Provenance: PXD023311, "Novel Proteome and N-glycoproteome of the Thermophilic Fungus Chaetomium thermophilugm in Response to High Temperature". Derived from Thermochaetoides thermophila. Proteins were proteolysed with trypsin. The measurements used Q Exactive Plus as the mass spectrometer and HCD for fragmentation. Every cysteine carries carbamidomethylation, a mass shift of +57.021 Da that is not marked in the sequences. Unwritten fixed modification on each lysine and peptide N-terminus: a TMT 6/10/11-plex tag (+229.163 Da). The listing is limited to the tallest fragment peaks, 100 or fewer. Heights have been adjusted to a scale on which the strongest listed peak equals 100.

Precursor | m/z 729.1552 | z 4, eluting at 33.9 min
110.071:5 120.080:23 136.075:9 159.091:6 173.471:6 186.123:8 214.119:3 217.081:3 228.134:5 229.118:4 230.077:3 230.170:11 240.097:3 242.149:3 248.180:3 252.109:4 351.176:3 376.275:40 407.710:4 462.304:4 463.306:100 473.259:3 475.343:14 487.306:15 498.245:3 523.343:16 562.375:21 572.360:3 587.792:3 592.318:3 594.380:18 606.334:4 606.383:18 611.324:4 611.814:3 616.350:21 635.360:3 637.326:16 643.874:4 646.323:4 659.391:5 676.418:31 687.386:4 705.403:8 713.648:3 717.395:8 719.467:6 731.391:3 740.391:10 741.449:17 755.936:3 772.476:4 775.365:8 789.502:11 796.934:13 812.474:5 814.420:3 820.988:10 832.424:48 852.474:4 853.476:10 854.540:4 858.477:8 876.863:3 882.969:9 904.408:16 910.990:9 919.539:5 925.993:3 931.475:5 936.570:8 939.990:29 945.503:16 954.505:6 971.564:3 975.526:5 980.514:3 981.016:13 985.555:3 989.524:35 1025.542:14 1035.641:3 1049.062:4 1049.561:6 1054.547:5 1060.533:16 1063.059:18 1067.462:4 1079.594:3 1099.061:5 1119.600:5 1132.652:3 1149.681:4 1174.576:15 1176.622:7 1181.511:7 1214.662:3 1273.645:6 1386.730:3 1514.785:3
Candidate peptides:
#1 SGIETDLDNVLQIHNVFLNVSK [99%]
Calculated monoisotopic mass: 2912.6013 Da
Precursor mass error: -3.3 ppm
Protein: Ribosome maturation protein SDO1 (CTHT_0026450, G0S6J6)
Residues: 41-62
Observed mass: 2912.592 Da
Peak identities: immonium H = 110.071; immonium F = 120.080; internal NV-CO = 186.123; internal NV = 214.119; internal TD = 217.081; internal LN = 228.134; internal DL = 229.118; internal DN = 230.077; tag ion = 230.170; internal LQ = 242.149; internal HN = 252.109; internal HNV = 351.176; y1 = 376.275; y2 = 463.306; b3 = 487.306; internal HNVF = 498.245; y3 = 562.375; b4 = 616.350; y9-NH3²⁺ = 635.360; y9²⁺ = 643.874; y4-NH3 = 659.391; y4 = 676.418; b5 = 717.395; y11-NH3²⁺ = 755.936; y5-NH3 = 772.476; y5 = 789.502; y12-NH3²⁺ = 812.474; b6-H2O = 814.420; y12²⁺ = 820.988; b6 = 832.424; b14²⁺ = 882.969; y6-NH3 = 919.539; b15-NH3²⁺ = 931.475; y6 = 936.570; b15²⁺ = 939.990; b7 = 945.503; b16-H2O²⁺ = 980.514; b16-NH3²⁺ = 981.016; b16²⁺ = 989.524; y7 = 1035.641; b17-NH3²⁺ = 1054.547; b8 = 1060.533; b17²⁺ = 1063.059; b18²⁺ = 1119.600; y8-NH3 = 1132.652; y8 = 1149.681; b9 = 1174.576; b19²⁺ = 1176.622; b10 = 1273.645; b11 = 1386.730; b12 = 1514.785